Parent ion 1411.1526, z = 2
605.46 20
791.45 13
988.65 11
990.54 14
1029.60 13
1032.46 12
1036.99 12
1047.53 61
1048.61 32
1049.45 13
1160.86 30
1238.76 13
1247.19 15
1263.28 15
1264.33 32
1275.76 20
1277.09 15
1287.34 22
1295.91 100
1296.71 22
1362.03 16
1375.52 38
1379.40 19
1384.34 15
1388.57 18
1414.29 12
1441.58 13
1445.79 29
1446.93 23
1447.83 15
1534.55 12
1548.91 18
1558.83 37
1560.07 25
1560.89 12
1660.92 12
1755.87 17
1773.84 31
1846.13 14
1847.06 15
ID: TEPM[Oxidation]AWNETADLGLDIGAQGEPLGYR as its M+1 isotope
Confidence: doubtful, 30%
Competing matches: TEPM[Oxidation]AWN[Deamidated]ETADLGLDIGAQGEPLGYR (doubtful, 5%)
Measured neutral mass: 2820.291 Da (M+1 peak)
Ions assigned, taking the likeliest candidate:
605.46	y5+
791.45	y7+
990.54	y9+
1029.60	y10-H2O+
1047.53	y10+
1048.61	y10+ M+1
1160.86	y11+
1247.19	y23++
1275.76	y12+
1295.91	y24++
1375.52	b12+
1388.57	y13+
1445.79	y14+
1446.93	y14+ M+1
1558.83	y15+
1660.92	b15+
1755.87	b16-H2O+
1773.84	b16+
1846.13	y18+
1847.06	y18+ M+1

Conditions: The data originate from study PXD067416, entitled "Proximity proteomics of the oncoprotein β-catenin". The analysed material came from Homo sapiens. Recorded for this sample: strain: HEK293T; material: cells, streptavidin pull-down of biotinylated proteins; genotype: BioID-CTNNB1 fusion, transient; treatment: biotin; dose: 50 µM biotin; time: 18 h biotin labelling; medium: DMEM with 10% fetal bovine serum. Digestion protease: trypsin. Fragmentation: CID; instrument: LTQ Orbitrap Velos. The fragment scans are low resolution (about ±0.5 m/z).